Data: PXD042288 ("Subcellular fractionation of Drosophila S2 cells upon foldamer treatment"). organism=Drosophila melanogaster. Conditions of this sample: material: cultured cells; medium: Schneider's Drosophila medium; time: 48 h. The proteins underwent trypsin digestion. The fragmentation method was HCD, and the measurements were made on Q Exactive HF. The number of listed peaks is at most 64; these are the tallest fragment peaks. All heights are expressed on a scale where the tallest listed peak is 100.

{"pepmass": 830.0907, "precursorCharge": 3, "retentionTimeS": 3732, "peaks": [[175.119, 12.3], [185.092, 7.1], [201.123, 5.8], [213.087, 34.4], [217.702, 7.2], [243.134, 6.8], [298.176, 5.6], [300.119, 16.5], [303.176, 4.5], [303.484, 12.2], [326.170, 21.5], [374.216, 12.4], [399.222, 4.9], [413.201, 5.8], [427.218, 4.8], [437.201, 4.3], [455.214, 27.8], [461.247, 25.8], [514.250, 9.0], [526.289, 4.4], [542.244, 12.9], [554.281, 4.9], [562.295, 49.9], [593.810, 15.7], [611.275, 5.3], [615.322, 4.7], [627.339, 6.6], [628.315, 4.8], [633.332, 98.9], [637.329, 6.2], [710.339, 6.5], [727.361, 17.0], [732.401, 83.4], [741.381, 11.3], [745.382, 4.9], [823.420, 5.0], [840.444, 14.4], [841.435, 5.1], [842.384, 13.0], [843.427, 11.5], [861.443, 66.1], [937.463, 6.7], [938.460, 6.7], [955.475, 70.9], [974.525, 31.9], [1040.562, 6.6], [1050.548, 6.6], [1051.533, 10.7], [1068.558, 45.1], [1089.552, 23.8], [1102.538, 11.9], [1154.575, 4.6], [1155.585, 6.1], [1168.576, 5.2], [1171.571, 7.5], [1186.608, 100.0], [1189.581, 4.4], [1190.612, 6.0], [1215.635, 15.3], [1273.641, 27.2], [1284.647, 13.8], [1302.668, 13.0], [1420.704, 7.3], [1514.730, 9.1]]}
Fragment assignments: [(175.119, "y1"), (303.176, "y2"), (374.216, "y3"), (461.247, "y4"), (562.295, "y5"), (633.332, "y6"), (732.401, "y7"), (861.443, "y8"), (974.525, "y9"), (1089.552, "y10"), (1186.608, "y11"), (593.810, "y11^2"), (1273.641, "y12"), (637.329, "y12^2"), (1420.704, "y13"), (298.176, "b3"), (399.222, "b4"), (627.339, "b6"), (741.381, "b7"), (840.444, "b8"), (955.475, "b9"), (1068.558, "b10"), (1215.635, "b11"), (1302.668, "b12"), (1514.730, "b14"), (615.322, "y6-18"), (843.427, "y8-18"), (628.315, "y12-18^2"), (823.420, "b8-17"), (937.463, "b9-18"), (938.460, "b9-17"), (1050.548, "b10-18"), (1051.533, "b10-17"), (1284.647, "b12-18"), (1040.562, "a10"), (185.092, "int(PS)"), (213.087, "int(PD)"), (243.134, "int(LE)"), (300.119, "int(SPD)"), (326.170, "int(PDL)"), (413.201, "int(SPDL)"), (455.214, "int(PDLE)"), (514.250, "int(PSTLD)"), (554.281, "int(PDLEV)")]
Possible identities:
  IPSTLDNVDLFSPDLEVATSAQR | high
Modified residues: none | Calculated mass: 2487.2493 Da | Error: +0.4 ppm | Intensity explained: 87% | Backbone bonds with an ion: 19 of 22 | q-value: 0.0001 | From protein: UV excision repair protein RAD23 (Rad23, Q9XZE0) | Protein's organism: Drosophila melanogaster | Residues whose order the peaks leave open: I1-S3, L5-D6